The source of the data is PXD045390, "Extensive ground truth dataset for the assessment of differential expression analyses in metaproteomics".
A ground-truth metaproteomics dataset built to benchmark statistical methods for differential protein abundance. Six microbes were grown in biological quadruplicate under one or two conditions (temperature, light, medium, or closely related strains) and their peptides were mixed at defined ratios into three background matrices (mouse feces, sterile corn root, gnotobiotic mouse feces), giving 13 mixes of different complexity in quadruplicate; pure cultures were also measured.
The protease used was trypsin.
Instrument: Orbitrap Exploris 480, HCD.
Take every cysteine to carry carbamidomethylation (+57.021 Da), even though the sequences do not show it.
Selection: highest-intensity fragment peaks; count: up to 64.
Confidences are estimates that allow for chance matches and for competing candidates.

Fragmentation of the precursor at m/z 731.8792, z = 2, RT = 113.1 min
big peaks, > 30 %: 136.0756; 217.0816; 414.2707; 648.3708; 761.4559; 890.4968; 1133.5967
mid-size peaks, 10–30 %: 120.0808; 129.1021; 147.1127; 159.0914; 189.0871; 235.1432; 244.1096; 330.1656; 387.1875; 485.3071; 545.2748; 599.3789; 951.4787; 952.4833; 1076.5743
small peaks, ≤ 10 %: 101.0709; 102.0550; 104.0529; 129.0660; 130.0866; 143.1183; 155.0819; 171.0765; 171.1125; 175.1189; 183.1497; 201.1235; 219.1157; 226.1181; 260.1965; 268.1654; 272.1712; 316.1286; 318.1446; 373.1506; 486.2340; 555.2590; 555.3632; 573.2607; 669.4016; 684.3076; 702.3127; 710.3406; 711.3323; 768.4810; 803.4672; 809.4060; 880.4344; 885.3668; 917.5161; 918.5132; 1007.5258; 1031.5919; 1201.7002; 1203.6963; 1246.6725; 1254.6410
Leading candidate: TDIGWEIYAPGLK, 0.99
Formula: C69H103N15O20
Error: -4.5 ppm
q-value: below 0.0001
Order not fixed by the main ion series: T1-D2, P10-G11
Peak identities: 147.11 y1, 260.20 y2, 414.27 y4, 485.31 y5, 648.37 y6, 761.46 y7, 890.50 y8, 1076.57 y9, 1133.60 y10, 1246.67 y11, 217.08 b2, 330.17 b3, 387.19 b4, 573.26 b5, 702.31 b6, 129.10 y1-H2O, 130.09 y1-NH3, 555.26 b5-H2O, 189.09 a2, 545.27 a5, 143.12 int. IG-CO, 155.08 int. PG, 171.11 int. IG, 226.12 int. APG, 244.11 int. GW, 268.17 int. PGL, 316.13 int. WE, 373.15 int. GWE, 486.23 int. IGWE, 102.06 Imm-E, 136.08 Imm-Y, 159.09 Imm-W